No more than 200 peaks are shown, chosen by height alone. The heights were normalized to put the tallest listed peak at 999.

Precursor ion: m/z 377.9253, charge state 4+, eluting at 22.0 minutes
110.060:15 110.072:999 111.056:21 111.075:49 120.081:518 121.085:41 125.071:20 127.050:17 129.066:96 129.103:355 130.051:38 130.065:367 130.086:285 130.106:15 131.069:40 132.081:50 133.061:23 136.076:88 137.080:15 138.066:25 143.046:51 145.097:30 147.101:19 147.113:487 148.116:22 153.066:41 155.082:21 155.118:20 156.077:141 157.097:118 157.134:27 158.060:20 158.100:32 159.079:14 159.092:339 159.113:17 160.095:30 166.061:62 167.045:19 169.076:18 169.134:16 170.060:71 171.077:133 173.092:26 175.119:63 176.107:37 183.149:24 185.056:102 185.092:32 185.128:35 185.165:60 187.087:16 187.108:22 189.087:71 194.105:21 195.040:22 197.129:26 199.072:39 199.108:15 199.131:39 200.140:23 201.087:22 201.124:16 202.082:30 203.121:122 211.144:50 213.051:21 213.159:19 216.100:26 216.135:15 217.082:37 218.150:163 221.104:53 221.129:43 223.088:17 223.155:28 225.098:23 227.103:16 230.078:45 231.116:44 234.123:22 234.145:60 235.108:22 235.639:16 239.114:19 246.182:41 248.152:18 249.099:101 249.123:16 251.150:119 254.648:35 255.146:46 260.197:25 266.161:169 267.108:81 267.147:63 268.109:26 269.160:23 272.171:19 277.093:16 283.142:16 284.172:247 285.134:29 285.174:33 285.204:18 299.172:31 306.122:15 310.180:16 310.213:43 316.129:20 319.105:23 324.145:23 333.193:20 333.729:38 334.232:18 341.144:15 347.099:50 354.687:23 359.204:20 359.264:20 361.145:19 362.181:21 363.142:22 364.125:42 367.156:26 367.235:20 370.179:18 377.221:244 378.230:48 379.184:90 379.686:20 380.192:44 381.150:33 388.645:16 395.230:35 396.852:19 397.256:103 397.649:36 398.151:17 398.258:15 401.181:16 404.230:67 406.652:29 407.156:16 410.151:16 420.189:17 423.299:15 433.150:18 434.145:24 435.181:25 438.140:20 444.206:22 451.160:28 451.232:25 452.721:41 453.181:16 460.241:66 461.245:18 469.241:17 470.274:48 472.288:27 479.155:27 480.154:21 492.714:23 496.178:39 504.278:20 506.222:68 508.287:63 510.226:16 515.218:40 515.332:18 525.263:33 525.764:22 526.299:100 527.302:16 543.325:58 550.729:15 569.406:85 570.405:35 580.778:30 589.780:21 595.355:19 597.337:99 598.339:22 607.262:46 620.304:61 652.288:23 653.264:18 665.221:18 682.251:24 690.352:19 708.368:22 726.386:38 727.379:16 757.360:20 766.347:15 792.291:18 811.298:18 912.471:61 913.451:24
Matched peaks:
mz,ion
110.072,imm(H)
111.075,imm(H)+i
129.103,y1-H2O
130.086,y1-NH3
147.113,y1
148.116,y1+i
159.092,imm(W)
160.095,imm(W)+i
176.107,y4^3
189.087,a2
199.072,b2-H2O
199.131,y3^2
217.082,b2
254.648,y4-H2O^2
266.161,y2-H2O
267.147,y2-NH3
284.172,y2
285.174,y2+i
299.172,y5^2
354.687,y6-H2O^2
362.181,internal EIH-H2O
363.142,internal NEH-H2O
380.192,internal EIH
381.150,internal NEH
397.256,y3
398.258,y3+i
451.232,internal AEIH
496.178,internal DNEH
508.287,y4-H2O
525.263,y8^2
525.764,y8^2+i
526.299,y4
527.302,y4+i
580.778,y9-H2O^2
589.780,y9^2
597.337,y5
598.339,y5+i
708.368,y6-H2O
726.386,y6
Hits: {"TDNEHWEAEIHK": "99%"}
Molecular formula: C65H93N19O23
Share of listed intensity explained: 39%
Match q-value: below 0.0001
Precursor neutral mass: 1507.672 Da
Residues the ladder does not order: T1-D2, H5-W6

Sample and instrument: The runs appear to be proteomic (1 µg total) injections of what may be sand samples, possibly extracted with acetic acid. They fall into two groups (e1 and e2) with three runs each. Enzymatic digestion was performed using trypsin. Fragmented by HCD.